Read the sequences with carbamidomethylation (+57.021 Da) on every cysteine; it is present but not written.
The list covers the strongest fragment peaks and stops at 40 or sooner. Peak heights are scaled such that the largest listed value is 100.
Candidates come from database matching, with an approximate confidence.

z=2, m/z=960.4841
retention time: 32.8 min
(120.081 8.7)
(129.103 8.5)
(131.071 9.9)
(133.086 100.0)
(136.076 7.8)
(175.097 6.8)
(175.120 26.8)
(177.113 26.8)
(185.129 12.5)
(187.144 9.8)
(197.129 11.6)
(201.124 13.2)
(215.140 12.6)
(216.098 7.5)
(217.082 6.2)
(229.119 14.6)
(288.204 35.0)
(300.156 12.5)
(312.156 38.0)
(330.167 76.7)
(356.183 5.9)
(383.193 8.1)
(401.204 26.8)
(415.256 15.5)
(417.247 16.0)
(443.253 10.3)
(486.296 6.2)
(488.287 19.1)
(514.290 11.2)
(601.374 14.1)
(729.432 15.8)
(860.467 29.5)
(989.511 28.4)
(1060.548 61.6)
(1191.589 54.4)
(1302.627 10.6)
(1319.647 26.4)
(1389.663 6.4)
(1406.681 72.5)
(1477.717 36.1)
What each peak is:
| m/z | ion |
|---|---|
| 175.120 | y(1) |
| 288.204 | y(2) |
| 417.247 | y(3) |
| 488.287 | y(4) |
| 601.374 | y(5) |
| 729.432 | y(6) |
| 860.467 | y(7) |
| 989.511 | y(8) |
| 1060.548 | y(9) |
| 1191.589 | y(10) |
| 1319.647 | y(11) |
| 1406.681 | y(12) |
| 1477.717 | y(13) |
| 215.140 | b(2) |
| 330.167 | b(3) |
| 443.253 | b(4) |
| 514.290 | b(5) |
| 1302.627 | y(11)-NH3 |
| 1389.663 | y(12)-NH3 |
| 197.129 | b(2)-H2O |
| 312.156 | b(3)-H2O |
| 187.144 | a(2) |
| 415.256 | a(4) |
| 486.296 | a(5) |
| 185.129 | internal LA |
| 201.124 | internal DL-CO |
| 216.098 | internal SQ |
| 217.082 | internal TD |
| 229.119 | internal DL |
| 300.156 | internal DLA |
| 401.204 | internal TDLA |
What it could be:
- LTDLASQMAEMQLAELR | 99%
Modifications: none
Chemical formula: C80H138N22O28S2
Theoretical neutral mass: 1918.9492 Da
Intensity explained: 80%
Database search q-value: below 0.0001
Protein: SPATS2-like protein (SPATS2L, Q9NUQ6)
Species: Homo sapiens
Neutral mass: 1918.954 Da
Order not shown by the fragments: L1-T2

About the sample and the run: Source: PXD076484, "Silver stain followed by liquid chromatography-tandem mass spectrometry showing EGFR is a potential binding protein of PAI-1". The sample originates from Homo sapiens. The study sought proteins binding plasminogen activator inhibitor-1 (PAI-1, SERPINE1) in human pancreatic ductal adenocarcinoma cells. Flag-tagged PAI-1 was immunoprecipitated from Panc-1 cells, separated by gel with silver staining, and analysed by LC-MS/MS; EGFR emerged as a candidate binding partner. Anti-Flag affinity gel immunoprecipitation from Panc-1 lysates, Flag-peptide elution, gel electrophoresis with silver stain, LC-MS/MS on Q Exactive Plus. The sample: strain: Panc-1; material: pancreatic ductal adenocarcinoma cells; treatment: pull-down with bait Flag-PAI-1; extract: anti-Flag immunoprecipitate. Digestion of the proteins employed trypsin. The fragmentation method was HCD, and the measurements were made on Q Exactive Plus.